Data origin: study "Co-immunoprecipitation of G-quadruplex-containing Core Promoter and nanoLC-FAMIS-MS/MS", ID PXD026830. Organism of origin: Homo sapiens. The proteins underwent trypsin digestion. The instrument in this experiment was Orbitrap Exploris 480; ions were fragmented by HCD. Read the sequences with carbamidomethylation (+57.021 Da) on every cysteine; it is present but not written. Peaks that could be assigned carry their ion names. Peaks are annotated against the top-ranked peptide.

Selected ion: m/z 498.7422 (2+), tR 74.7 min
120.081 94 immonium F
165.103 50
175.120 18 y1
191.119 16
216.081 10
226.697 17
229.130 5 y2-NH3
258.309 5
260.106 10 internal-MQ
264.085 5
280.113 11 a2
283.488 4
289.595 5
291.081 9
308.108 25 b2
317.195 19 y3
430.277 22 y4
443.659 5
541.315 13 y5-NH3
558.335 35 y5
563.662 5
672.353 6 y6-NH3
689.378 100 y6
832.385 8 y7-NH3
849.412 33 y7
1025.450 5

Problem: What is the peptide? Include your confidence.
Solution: FCMQLAAR
Estimated confidence: very high

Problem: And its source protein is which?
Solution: RNA-binding protein 39 (RBM39, Q14498), residues 156 to 163; it is shared, with other genes numbering 1.

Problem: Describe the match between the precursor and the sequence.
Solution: With a calculated m/z of 498.7413, the error comes to +1.8 ppm.